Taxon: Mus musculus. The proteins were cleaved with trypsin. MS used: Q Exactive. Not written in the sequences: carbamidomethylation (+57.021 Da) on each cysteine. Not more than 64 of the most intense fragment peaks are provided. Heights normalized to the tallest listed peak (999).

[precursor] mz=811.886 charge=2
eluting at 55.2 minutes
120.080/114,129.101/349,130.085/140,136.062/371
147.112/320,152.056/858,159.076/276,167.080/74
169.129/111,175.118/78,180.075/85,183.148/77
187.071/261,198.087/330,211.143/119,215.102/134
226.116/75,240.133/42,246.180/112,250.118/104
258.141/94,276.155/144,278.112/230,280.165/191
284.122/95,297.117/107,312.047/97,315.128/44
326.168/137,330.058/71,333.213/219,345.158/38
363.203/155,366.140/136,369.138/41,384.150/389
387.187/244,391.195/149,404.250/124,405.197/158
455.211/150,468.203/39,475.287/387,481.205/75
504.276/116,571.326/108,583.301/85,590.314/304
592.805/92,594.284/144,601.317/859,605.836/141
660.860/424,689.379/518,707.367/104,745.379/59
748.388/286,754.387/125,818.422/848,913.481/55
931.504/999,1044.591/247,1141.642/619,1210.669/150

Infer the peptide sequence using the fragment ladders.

The precursor is at m/z 811.886, its charge is 2+, and its neutral mass is 1621.757 Da.

y series (read from the C-terminus; start 19.018, water plus a proton):
y1 147.112: +128.094 = K
y2 246.180: +99.068 = V
y3 333.213: +87.033 = S
y4 404.250: +71.037 = A
y5 475.287: +71.037 = A
y6 590.314: +115.027 = D
y7 689.379: +99.065 = V
y8 818.422: +129.043 = E
y9 931.504: +113.082 = L/I
y10 1044.591: +113.087 = L/I
y11 1141.642: +97.051 = P
Whole peptide (MH+) minus the last y ion: 481.12 = residues left unassigned

With a proton (1.007) as the starting point, the b ladder from the N-terminus reads:
b? 187.071: +186.064 = a gap that could be W, or A + D, or E + G
b? 315.128: +128.057 = Q

From b 315.128, y 1141.642 and the neutral mass: 167.00 = S(+79.97)

Putting the steps together: (186.064 Da)QS[+79.9663]PLLEVDAASVK. This is not a full sequence. Leu and Ile weigh the same, so both are written L.

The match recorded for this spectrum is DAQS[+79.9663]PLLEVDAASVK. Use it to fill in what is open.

The gap of 186.064 is DA, calculated 186.064.
Total: 1621.760 Da calculated, 1621.757 Da from the precursor.

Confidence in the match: 0.99
Assigned peaks: y1-H2O at 129.101, y1-NH3 at 130.085, y1 at 147.112, a2 at 159.076, internal PL-CO at 183.148, b2 at 187.071, internal PL at 211.143, internal VD at 215.102, y2 at 246.180, b3-H2O at 297.117, b3 at 315.128, y3 at 333.213, b4-H3PO4 at 384.150, y4 at 404.250, y5 at 475.287, b5-H3PO4 at 481.205, y11++ at 571.326, y6 at 590.314, b6-H3PO4 at 594.284, y12-H3PO4++ at 605.836, y7 at 689.379, b7-H3PO4 at 707.367, y8 at 818.422, y9 at 931.504, y10 at 1044.591, y11 at 1141.642, y12-H3PO4 at 1210.669